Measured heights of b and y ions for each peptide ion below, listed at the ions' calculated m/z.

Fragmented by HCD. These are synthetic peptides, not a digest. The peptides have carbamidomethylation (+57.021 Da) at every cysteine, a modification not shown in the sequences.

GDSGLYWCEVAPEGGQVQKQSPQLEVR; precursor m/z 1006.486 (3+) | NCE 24
- 175.119	5% y1
- 274.187	4% y2
- 317.109	5% b4
- 430.193	24% b5
- 593.257	20% b6
- 606.838	6% y10 2+
- 741.425	5% y6
- 777.423	7% y14 2+
- 779.336	15% b7
- 828.457	5% y7
- 890.471	100% y16 2+
- 925.990	63% y17 2+
- 956.516	9% y8
- 975.524	30% y18 2+
- 1040.045	42% y19 2+
- 1120.060	80% y20 2+
- 1167.478	10% b10
- 1213.100	78% y21 2+
- 1238.515	12% b11
- 1294.632	44% y22 2+

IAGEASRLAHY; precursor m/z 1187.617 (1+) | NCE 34
- 185.128	7% b2
- 242.150	6% b3
- 319.140	92% y2
- 371.193	19% b4
- 390.177	32% y3
- 442.230	13% b5
- 503.261	21% y4
- 529.262	2% b6
- 659.362	12% y5
- 685.363	73% b7
- 746.394	15% y6
- 798.447	13% b8
- 817.432	64% y7
- 869.484	29% b9
- 946.474	5% y8
- 1003.496	9% y9
- 1006.543	100% b10
- 1074.533	5% y10

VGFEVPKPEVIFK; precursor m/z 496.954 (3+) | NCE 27
- 147.113	8% y1
- 157.097	9% b2
- 294.181	4% y2
- 304.166	2% b3
- 366.718	3% y6 2+
- 407.265	1% y3
- 430.766	2% y7 2+
- 433.208	5% b4
- 479.292	21% y8 2+
- 492.263	1% b9 2+
- 528.826	15% y9 2+
- 532.277	2% b5
- 593.348	16% y10 2+
- 629.329	2% b6
- 666.882	29% y11 2+
- 695.392	100% y12 2+
- 732.429	10% y6
- 957.577	12% y8

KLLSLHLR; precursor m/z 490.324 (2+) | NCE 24
- 175.119	10% y1
- 242.186	15% b2
- 288.203	5% y2
- 313.193	3% y5 2+
- 355.270	11% b3
- 369.735	12% y6 2+
- 425.262	11% y3
- 426.277	20% y7 2+
- 442.302	3% b4
- 538.346	9% y4
- 555.386	4% b5
- 625.378	44% y5
- 692.445	2% b6
- 738.462	100% y6
- 805.529	7% b7
- 851.546	55% y7

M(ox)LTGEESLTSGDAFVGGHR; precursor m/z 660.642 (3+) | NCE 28
- 175.119	15% y1
- 213.614	2% y4 2+
- 261.127	83% b2
- 263.148	12% y5 2+
- 336.682	12% y6 2+
- 362.174	23% b3
- 369.199	11% y3
- 372.201	11% y7 2+
- 426.221	100% y4
- 458.225	9% y9 2+
- 501.741	18% y10 2+
- 525.289	68% y5
- 548.238	12% b5
- 552.265	26% y11 2+
- 608.807	9% y12 2+
- 652.323	33% y13 2+
- 672.358	61% y6
- 677.281	9% b6
- 716.844	23% y14 2+
- 743.395	36% y7
- 764.313	17% b7
- 781.366	10% y15 2+
- 809.876	44% y16 2+
- 858.422	25% y8
- 860.400	95% y17 2+
- 877.397	4% b8
- 915.443	53% y9
- 916.942	8% y18 2+
- 978.445	10% b9
- 1002.475	64% y10
- 1103.523	44% y11
- 1216.607	3% y12
- 1303.639	4% y13

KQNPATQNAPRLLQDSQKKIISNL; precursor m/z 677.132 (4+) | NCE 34
- 132.102	100% y1
- 246.145	39% y2
- 257.161	56% b2
- 270.150	54% b5 2+
- 320.674	11% b6 2+
- 333.177	22% y3
- 371.204	100% b3
- 441.725	20% b8 2+
- 468.257	9% b4
- 477.244	16% b9 2+
- 515.816	26% y9 2+
- 539.294	35% b5
- 603.821	12% b11 2+
- 637.359	8% y11 2+
- 640.341	35% b6
- 660.363	19% b12 2+
- 687.440	22% y6
- 716.394	56% b19 3+
- 716.905	33% b13 2+
- 754.089	55% b20 3+
- 768.400	34% b7
- 779.108	30% y21 3+
- 780.934	22% b14 2+
- 791.784	24% b21 3+
- 820.794	26% b22 3+
- 838.447	87% b15 2+
- 859.808	28% y23 3+
- 881.963	29% b16 2+
- 882.443	40% b8
- 945.993	73% b17 2+
- 1010.040	39% b18 2+
- 1033.589	21% y18 2+
- 1084.113	27% y19 2+

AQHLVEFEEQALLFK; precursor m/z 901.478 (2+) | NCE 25
- 147.113	5% y1
- 200.103	3% b2
- 294.181	16% y2
- 337.162	41% b3
- 407.265	11% y3
- 450.246	40% b4
- 520.349	6% y4
- 542.259	1% b9 2+
- 549.314	31% b5
- 591.386	4% y5
- 606.288	3% b10 2+
- 641.807	12% b11 2+
- 678.357	16% b6
- 698.349	7% b12 2+
- 719.445	4% y6
- 754.891	4% b13 2+
- 801.930	100% y13 2+
- 825.425	8% b7
- 828.425	2% b14 2+
- 848.488	8% y7
- 865.959	2% y14 2+
- 954.468	6% b8
- 977.530	9% y8
- 1083.510	6% b9
- 1124.599	23% y9
- 1211.569	4% b10
- 1253.641	42% y10
- 1282.606	8% b11
- 1352.710	55% y11
- 1395.690	11% b12
- 1465.794	24% y12
- 1508.774	8% b13
- 1602.853	7% y13
- 1655.843	2% b14

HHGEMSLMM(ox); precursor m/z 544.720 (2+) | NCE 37
- 166.053	100% y1
- 275.125	26% b2
- 297.094	12% y2
- 340.134	3% b6 2+
- 461.189	9% b4
- 592.230	5% b5
- 679.262	12% b6
- 792.346	13% b7

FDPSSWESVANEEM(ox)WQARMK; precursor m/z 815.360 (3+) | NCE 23
- 147.113	2% y1
- 263.103	41% b2
- 447.187	2% b4
- 534.219	6% b5
- 548.257	2% y8 2+
- 705.319	7% y11 2+
- 720.299	3% b6
- 754.853	3% y12 2+
- 798.369	25% y13 2+
- 862.890	26% y14 2+
- 955.930	29% y15 2+
- 999.446	33% y16 2+
- 1042.962	17% y17 2+
- 1091.488	100% y18 2+
- 1149.002	7% y19 2+

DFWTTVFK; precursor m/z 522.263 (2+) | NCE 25
- 147.113	5% y1
- 263.103	27% b2
- 294.181	9% y2
- 391.216	14% y6 2+
- 393.250	4% y3
- 449.182	4% b3
- 464.750	4% y7 2+
- 494.297	11% y4
- 550.230	2% b4
- 595.345	46% y5
- 651.277	1% b5
- 750.346	1% b6
- 781.424	100% y6
- 928.493	1% y7

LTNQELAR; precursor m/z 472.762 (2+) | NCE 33
- 175.119	14% y1
- 215.139	21% b2
- 246.156	18% y2
- 308.674	1% y5 2+
- 329.182	1% b3
- 359.240	28% y3
- 365.696	4% y6 2+
- 416.220	2% y7 2+
- 457.241	1% b4
- 488.283	34% y4
- 586.283	1% b5
- 616.341	36% y5
- 730.384	100% y6
- 831.432	49% y7